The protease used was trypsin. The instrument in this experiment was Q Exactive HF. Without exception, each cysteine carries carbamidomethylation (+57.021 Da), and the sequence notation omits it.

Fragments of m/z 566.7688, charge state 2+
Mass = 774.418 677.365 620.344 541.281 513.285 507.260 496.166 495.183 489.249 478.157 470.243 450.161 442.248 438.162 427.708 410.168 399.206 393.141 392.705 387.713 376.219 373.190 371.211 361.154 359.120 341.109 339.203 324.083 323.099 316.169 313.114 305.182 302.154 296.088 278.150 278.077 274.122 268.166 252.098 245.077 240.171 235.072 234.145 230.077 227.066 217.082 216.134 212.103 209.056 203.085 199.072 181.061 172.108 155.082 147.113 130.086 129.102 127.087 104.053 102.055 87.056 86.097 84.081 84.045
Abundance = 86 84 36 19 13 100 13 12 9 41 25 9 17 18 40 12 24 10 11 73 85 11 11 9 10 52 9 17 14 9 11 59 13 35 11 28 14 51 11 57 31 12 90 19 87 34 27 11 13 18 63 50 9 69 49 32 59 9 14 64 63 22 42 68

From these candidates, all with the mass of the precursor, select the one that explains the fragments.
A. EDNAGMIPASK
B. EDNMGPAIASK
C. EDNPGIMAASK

C, that is, EDNPGIMAASK.

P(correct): 0.99
Ion assignments: y5 507.260; y2 234.145; b2-H2O 227.066; y8 774.418; y4 376.219; y7 677.365; y8(2+) 387.713; int. PG 155.082; imm(E-H2O) 84.045; a1 102.055; imm(N) 87.056; y3 305.182; y1-H2O 129.102; b2 245.077; b3-H2O 341.109; int. PGI 268.166; y1 147.113; imm(K-NH3) 84.081; y6 620.344; a2 217.082; y1-NH3 130.086; y2-H2O 216.134; int. PGIMA 470.243; int. PGIM 399.206; imm(L/I) 86.097; int. DN 230.077; int. PGIMAA 541.281; int. MA 203.085; b4-H2O 438.162; int. MAA 274.122; imm(M) 104.053; int. GIM 302.154; b5-NH3 496.166; b5-H2O 495.183; int. GIMA 373.190; int. NP 212.103; b3 359.120; int. PG-CO 127.087; int. IMA 316.169; int. MAAS 361.154; y5-H2O 489.249